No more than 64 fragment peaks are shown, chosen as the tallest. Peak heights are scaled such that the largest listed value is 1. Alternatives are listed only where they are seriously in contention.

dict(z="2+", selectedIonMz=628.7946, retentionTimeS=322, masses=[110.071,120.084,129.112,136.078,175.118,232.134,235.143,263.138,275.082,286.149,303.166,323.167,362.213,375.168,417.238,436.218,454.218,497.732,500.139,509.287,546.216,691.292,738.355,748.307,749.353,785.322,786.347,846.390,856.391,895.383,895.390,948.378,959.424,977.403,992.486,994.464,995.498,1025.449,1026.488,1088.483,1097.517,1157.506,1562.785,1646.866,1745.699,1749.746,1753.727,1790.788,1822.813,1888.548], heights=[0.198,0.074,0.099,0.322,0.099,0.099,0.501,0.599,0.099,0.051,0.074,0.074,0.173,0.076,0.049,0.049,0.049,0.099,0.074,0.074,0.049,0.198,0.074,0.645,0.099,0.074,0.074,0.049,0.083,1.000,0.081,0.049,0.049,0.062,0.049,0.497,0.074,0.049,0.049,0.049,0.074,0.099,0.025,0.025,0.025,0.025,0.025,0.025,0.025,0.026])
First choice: VYVFGGC[+57.0215]GNAGR
Posterior probability: 0.99
Close rivals: none in contention
Formula: C54H81N17O16S | Explained intensity: 68% | Backbone bonds with an ion: 7 of 11 | Measured neutral mass: 1255.575 Da | Order taken from the database: G6-A10
Assignments: 175.12 = y(1) +R; 691.29 = y(7); 748.31 = y(8) +G; 895.38 = y(9) +F; 994.46 = y(10) +V; 497.73 = y(10) 2+; 1157.51 = y(11) +Y; 263.14 = b(2) +VY; 362.21 = b(3) +V; 1025.45 = b(10); 286.15 = y(3)-NH3; 235.14 = a(2); 275.08 = internal-GGC[+57.0215]; 129.11 = immonium R; 136.08 = immonium Y

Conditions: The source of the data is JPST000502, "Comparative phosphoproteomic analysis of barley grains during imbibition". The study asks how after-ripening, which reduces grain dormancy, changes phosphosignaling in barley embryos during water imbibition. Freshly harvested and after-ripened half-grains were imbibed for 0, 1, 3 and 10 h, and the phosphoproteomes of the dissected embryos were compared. The sample: organism: Hordeum vulgare; strain: Golden Promise; material: embryo; extract: phosphopeptide enrichment (HAMMOC, titania). Enzyme: trypsin. Spectrometer: TripleTOF 5600.